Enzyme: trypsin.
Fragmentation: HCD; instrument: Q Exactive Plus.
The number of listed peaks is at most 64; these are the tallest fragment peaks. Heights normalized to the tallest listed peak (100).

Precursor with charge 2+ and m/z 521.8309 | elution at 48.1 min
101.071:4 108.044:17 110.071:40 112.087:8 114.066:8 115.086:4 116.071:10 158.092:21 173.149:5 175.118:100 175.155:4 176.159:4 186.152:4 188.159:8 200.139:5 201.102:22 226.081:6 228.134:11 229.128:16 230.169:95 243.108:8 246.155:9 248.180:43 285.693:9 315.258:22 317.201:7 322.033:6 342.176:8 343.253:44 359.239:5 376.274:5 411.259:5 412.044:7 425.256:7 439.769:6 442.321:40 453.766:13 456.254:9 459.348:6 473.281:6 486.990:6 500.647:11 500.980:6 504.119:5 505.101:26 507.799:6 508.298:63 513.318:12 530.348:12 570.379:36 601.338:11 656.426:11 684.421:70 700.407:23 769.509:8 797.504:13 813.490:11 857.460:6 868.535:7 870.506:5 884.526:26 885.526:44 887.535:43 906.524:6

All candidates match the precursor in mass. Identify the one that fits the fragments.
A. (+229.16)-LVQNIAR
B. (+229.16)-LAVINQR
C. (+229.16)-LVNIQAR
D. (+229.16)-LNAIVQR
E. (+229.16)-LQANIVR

Candidate A: (+229.16)-LVQNIAR.

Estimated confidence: 99%
Fragment annotation:
| m/z | ion |
|---|---|
| 101.071 | imm. Q |
| 112.087 | imm. R-NH3 |
| 158.092 | y1-NH3 |
| 175.118 | y1 |
| 229.128 | y2-NH3 |
| 230.169 | tag ion |
| 246.155 | y2 |
| 315.258 | a1 |
| 342.176 | VQN internal |
| 343.253 | b1 |
| 359.239 | y3 |
| 442.321 | b2 |
| 456.254 | y4-NH3 |
| 473.281 | y4 |
| 513.318 | prec-NH3++ |
| 570.379 | b3 |
| 601.338 | y5 |
| 656.426 | a4 |
| 684.421 | b4 |
| 700.407 | y6 |
| 769.509 | a5 |
| 797.504 | b5 |
| 868.535 | b6 |